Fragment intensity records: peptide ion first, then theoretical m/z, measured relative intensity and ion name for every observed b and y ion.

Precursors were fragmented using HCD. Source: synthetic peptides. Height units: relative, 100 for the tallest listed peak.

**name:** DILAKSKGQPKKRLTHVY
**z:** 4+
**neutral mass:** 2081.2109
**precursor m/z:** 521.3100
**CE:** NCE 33
Mass,RA,label
182.081,32,y1
229.118,39,b2
281.150,18,y2
342.202,9,b3
413.239,3,b4
418.208,1,y3
485.625,1,y12^3+
514.635,6,y13^3+
557.334,25,y14^3+
571.346,12,y9^2+
581.013,47,y15^3+
601.363,34,b16^3+
618.707,100,y16^3+
634.386,11,b17^3+
656.402,1,y17^3+
663.886,10,y11^2+
727.933,5,y12^2+
771.449,22,y13^2+
835.497,5,y14^2+
871.015,3,y15^2+
1141.684,2,y9

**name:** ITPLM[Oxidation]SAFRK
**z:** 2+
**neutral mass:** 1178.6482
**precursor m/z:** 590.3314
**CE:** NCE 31
Mass,RA,label
147.113,2,y1
215.139,11,b2
378.197,5,y6^2+
434.739,6,y7^2+
450.282,1,y3
483.266,100,y8^2+
521.319,2,y4
533.789,14,y9^2+
608.352,11,y5
755.387,16,y6
868.471,8,y7
965.524,27,y8

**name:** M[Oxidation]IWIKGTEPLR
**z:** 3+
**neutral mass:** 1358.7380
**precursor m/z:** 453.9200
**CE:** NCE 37
Mass,RA,label
175.119,78,y1
193.132,11,y3^2+
261.127,7,b2
288.203,12,y2
385.256,100,y3
400.735,22,y7^2+
447.206,7,b3
457.277,2,y8^2+
514.298,15,y4
550.317,1,y9^2+
615.346,14,y5
672.367,81,y6
800.462,45,y7
913.547,11,y8

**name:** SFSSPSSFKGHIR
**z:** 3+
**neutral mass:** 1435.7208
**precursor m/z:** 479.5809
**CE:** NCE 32
Mass,RA,label
175.119,21,y1
235.108,22,b2
288.203,3,y2
305.693,2,y5^2+
322.140,3,b3
379.227,1,y6^2+
422.743,7,y7^2+
425.262,5,y3
466.259,17,y8^2+
482.283,24,y4
514.785,100,y9^2+
558.301,28,y10^2+
601.817,53,y11^2+
610.378,14,y5
675.352,5,y12^2+
757.447,11,y6
844.479,11,y7
931.511,17,y8
1028.564,14,y9

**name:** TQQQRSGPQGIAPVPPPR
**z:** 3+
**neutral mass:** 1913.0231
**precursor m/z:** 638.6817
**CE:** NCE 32
Mass,RA,label
175.119,3,y1
230.114,16,b2
233.642,19,y4^2+
272.172,2,y2
331.703,4,y6^2+
358.172,2,b3
367.221,1,y7^2+
369.224,5,y3
393.696,2,b7^2+
442.223,2,b8^2+
466.277,59,y4
486.231,1,b4
506.252,3,b9^2+
534.763,22,b10^2+
565.346,5,y5
591.305,4,b11^2+
626.823,3,b12^2+
642.332,4,b5
662.398,100,y6
714.907,2,y14^2+
729.364,3,b6
733.436,29,y7
778.936,6,y15^2+
786.385,7,b7
842.966,28,y16^2+
846.520,3,y8
903.541,9,y9
1011.497,2,b9
1068.518,10,b10
1181.602,5,b11
1252.639,9,b12

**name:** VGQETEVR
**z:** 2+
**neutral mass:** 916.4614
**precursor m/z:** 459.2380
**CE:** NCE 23
Mass,RA,label
157.097,19,b2
175.119,9,y1
274.187,17,y2
285.156,34,b3
381.193,100,y6^2+
403.230,16,y3
409.704,25,y7^2+
414.198,22,b4
504.278,55,y4
515.246,5,b5
633.320,90,y5
644.289,3,b6
743.357,5,b7
761.379,22,y6
818.400,93,y7

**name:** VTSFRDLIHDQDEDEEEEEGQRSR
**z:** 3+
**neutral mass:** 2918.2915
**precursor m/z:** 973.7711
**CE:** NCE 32
Mass,RA,label
175.119,22,y1
201.123,8,b2
262.151,16,y2
273.659,2,y4^2+
302.170,44,y5^2+
366.691,27,y6^2+
418.252,2,y3
431.212,29,y7^2+
495.734,30,y8^2+
535.293,6,b9^2+
546.311,2,y4
560.255,26,y9^2+
591.325,9,b5
592.807,11,b10^2+
603.332,14,y5
624.776,100,y10^2+
656.836,6,b11^2+
682.290,20,y11^2+
706.352,30,b6
714.349,14,b12^2+
732.375,7,y6
746.811,65,y12^2+
778.871,7,b13^2+
804.324,5,y13^2+
819.436,13,b7
836.384,10,b14^2+
861.417,3,y7
868.354,52,y14^2+
900.905,7,b15^2+
925.867,10,y15^2+
932.520,36,b8
965.427,6,b16^2+
990.460,3,y8
994.397,15,y16^2+
1029.948,3,b17^2+
1050.939,7,y17^2+
1069.579,10,b9
1094.469,3,b18^2+
1107.481,9,y18^2+
1119.503,3,y9
1158.991,3,b19^2+
1164.994,7,y19^2+
1184.606,47,b10
1243.045,1,y20^2+
1248.545,4,y10
1363.572,2,y11
1427.691,16,b12
1556.734,2,b13
1671.761,12,b14
1929.846,1,b16

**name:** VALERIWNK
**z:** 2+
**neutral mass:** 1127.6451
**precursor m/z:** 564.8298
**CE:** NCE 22
Mass,RA,label
147.113,52,y1
171.113,59,b2
261.156,59,y2
284.197,17,b3
413.239,12,b4
423.235,4,y6^2+
447.235,29,y3
479.777,100,y7^2+
491.777,13,b8^2+
515.296,87,y8^2+
560.319,11,y4
569.341,21,b5
682.425,40,b6
716.420,28,y5
845.463,28,y6
868.504,65,b7
958.547,51,y7
982.547,67,b8
1029.584,13,y8

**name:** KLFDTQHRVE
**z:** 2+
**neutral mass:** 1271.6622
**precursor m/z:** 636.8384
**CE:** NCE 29
Mass,RA,label
148.060,8,y1
242.186,19,b2
247.129,2,y2
385.201,7,y6^2+
389.255,11,b3
403.230,20,y3
442.715,7,y7^2+
504.282,22,b4
513.778,29,b8^2+
516.249,64,y8^2+
540.289,28,y4
563.312,23,b9^2+
572.791,48,y9^2+
668.347,18,y5
733.388,3,b6
769.395,59,y6
870.447,6,b7
884.422,50,y7
1031.490,100,y8
1144.575,45,y9

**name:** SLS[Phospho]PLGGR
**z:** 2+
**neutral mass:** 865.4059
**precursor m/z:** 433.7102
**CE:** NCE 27
Mass,RA,label
175.119,6,y1
201.123,33,b2
232.140,3,y2
250.153,35,y5^2+
289.162,34,y3
368.122,12,b3
390.194,2,y7^2+
402.246,26,y4
499.299,100,y5
666.297,25,y6

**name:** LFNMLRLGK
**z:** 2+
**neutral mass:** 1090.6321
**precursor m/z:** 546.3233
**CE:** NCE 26
Mass,RA,label
147.113,14,y1
204.134,5,y2
261.160,37,b2
317.218,5,y3
375.203,15,b3
388.218,3,b6^2+
416.247,28,y7^2+
473.319,10,y4
489.781,49,y8^2+
586.404,22,y5
717.444,23,y6
831.487,100,y7
945.534,5,b8
978.555,15,y8